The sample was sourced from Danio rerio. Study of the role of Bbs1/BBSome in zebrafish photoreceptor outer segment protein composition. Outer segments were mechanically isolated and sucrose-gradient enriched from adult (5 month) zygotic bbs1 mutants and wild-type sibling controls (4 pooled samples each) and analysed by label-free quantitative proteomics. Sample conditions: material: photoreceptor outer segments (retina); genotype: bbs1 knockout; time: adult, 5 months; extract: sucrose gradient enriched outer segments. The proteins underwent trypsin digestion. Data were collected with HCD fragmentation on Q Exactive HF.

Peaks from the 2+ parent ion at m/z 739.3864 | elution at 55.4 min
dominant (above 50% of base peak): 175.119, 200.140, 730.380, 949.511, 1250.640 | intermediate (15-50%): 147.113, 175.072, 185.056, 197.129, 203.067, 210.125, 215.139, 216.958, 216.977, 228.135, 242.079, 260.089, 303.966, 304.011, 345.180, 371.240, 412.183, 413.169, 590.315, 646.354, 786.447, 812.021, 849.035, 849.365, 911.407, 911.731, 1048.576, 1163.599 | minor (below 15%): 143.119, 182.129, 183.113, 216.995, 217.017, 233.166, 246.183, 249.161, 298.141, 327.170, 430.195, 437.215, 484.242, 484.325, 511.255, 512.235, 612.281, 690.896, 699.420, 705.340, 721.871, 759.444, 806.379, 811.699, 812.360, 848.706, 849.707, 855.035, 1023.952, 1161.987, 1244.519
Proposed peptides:
1. QVSDVYSNTLPVR: confident
Mods: none; Chemical formula: C64H104N18O22; Calculated mass: 1476.7573 Da; Precursor mass error: +0.7 ppm; Intensity explained: 59%; Organism: Danio rerio; Order not shown by the fragments: Q1-V2, N8-T9, P11-V12
Peak labels:
  175.119 y1
  371.240 y3
  484.325 y4
  699.420 y6
  786.447 y7
  949.511 y8
  1048.576 y9
  1163.599 y10
  1250.640 y11
  228.135 b2
  430.195 b4
  210.125 b2-H2O
  298.141 b3-NH3
  412.183 b4-H2O
  413.169 b4-NH3
  511.255 b5-H2O
  512.235 b5-NH3
  200.140 a2
  730.380 parent-H2O^2
  175.072 internal-SD-CO
  185.056 internal-SD-H2O
  197.129 internal-PV
  203.067 internal-SD
  215.139 internal-TL